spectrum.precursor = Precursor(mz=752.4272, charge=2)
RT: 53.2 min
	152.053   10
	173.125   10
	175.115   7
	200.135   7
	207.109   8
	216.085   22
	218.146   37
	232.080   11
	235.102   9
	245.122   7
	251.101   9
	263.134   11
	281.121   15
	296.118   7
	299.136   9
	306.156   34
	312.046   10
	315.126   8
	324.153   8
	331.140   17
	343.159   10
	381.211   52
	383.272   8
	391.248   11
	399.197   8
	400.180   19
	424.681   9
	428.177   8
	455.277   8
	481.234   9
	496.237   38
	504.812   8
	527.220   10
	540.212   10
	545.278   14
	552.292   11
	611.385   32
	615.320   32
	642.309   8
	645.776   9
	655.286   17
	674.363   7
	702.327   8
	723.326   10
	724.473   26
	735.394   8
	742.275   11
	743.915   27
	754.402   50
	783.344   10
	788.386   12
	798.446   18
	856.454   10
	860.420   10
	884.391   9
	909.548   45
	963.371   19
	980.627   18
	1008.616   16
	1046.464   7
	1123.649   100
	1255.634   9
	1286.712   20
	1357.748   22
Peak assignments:
218.146: y2 +AK
381.211: y3 +Y
496.237: y4 +D
383.272: b3 +RLL
611.385: b5 +VE
724.473: b6 +L
391.248: b7 2+ +G
909.548: b8 +Q
455.277: b8 2+
1008.616: b9 +V
504.812: b9 2+
1123.649: b10 +D
1286.712: b11 +Y
1357.748: b12 +A
552.292: y10-H2O 2+
980.627: a9
743.915: prec-NH3 2+
343.159: int QVD
400.180: int GQVD
Peptide matches: {"RLLVELGQVDYAK": "99%"}
Elemental formula: C68H114N18O20; Calculated mass: 1502.8457 Da; Precursor error: -3.9 ppm; Intensity explained: 48%; Backbone bonds with an ion: 9 of 12; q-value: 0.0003; Protein: Tail fibre protein (gp41, A9J7D2); Order taken from the database: R1-L3, V4-E5

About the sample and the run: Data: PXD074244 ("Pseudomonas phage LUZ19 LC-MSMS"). The material is from Pseudomonas phage LUZ19. For digestion, trypsin was used. Source instrument: impact II.